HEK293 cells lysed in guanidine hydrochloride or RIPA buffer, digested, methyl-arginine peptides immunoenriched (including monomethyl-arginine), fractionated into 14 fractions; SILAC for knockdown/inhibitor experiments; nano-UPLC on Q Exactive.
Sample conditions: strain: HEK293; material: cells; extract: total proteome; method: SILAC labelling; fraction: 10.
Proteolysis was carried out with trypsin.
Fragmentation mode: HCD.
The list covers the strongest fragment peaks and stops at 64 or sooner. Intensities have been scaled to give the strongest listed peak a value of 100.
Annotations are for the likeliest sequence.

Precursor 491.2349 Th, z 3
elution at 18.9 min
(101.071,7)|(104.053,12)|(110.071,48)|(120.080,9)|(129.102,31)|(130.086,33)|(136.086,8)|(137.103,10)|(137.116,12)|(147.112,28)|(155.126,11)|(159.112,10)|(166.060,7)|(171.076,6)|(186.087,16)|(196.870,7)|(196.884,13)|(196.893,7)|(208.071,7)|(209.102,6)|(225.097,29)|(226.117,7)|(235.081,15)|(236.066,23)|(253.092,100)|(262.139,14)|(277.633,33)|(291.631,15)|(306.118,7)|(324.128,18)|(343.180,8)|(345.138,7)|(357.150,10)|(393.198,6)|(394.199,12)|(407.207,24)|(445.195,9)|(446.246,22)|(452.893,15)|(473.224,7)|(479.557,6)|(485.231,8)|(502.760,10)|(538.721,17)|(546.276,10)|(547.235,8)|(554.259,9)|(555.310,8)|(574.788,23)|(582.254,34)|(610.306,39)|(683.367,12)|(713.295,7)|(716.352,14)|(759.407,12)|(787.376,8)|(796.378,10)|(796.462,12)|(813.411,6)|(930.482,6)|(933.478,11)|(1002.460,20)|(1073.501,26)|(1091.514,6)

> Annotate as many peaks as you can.
147.112 y1 +K
262.139 y2 +D
933.478 y7
502.760 y8++ +A
546.276 y9++ +S
574.788 y10++ +G
610.306 y11++ +A
407.207 y11+++
452.893 y12+++ +H
253.092 b2 +DH
324.128 b3 +A
129.102 y1-H2O
130.086 y1-NH3
235.081 b2-H2O
306.118 b3-H2O
225.097 a2
485.231 prec-H2O+++
110.071 imm. H

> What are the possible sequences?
{"DHAGSAC(+57.02)LRELDK": 0.99}